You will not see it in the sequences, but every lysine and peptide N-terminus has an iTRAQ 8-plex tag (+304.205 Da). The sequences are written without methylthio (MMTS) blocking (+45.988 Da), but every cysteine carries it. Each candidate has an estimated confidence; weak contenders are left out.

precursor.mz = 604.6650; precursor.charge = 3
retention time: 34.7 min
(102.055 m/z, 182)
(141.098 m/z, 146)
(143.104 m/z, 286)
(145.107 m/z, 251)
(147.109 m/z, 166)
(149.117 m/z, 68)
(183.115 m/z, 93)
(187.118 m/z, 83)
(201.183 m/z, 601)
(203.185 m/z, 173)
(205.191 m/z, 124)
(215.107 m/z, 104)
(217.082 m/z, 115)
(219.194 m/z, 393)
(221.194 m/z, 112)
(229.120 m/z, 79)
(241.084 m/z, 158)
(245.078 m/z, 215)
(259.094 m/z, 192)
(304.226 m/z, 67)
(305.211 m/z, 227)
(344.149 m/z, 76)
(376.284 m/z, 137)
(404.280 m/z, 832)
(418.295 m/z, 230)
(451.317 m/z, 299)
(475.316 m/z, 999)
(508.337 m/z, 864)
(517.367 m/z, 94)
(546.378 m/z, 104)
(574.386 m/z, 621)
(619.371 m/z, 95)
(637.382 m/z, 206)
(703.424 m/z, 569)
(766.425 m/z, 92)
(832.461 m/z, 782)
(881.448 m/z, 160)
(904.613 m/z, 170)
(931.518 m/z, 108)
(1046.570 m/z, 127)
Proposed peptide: VAVEEVDEEGK (confidence 99%)
Modifications: only the fixed ones
Elemental formula: C64[13C]14H130N18[15N]2O28
Monoisotopic mass: 1810.9774 Da
Share of listed intensity explained: 65%
Cleavages seen: 10 of 10
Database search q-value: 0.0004
Precursor neutral mass: 1810.973 Da
Fragment matches: 451.317 (y1 +K), 508.337 (y2 +G), 637.382 (y3 +E), 766.425 (y4 +E), 881.448 (y5 +D), 404.280 (b1 +V), 475.316 (b2 +A), 574.386 (b3 +V), 703.424 (b4 +E), 832.461 (b5 +E), 1046.570 (b7 +VD), 619.371 (y3-18), 376.284 (a1), 217.082 (internal DE-28), 245.078 (internal DE), 259.094 (internal EE), 102.055 (immonium E), 305.211 (tag ion)

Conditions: The sample originates from Homo sapiens. The sample: strain: Calu-3; material: cells. Enzyme used for proteolysis: trypsin. What were the spectra measured on? TripleTOF 5600.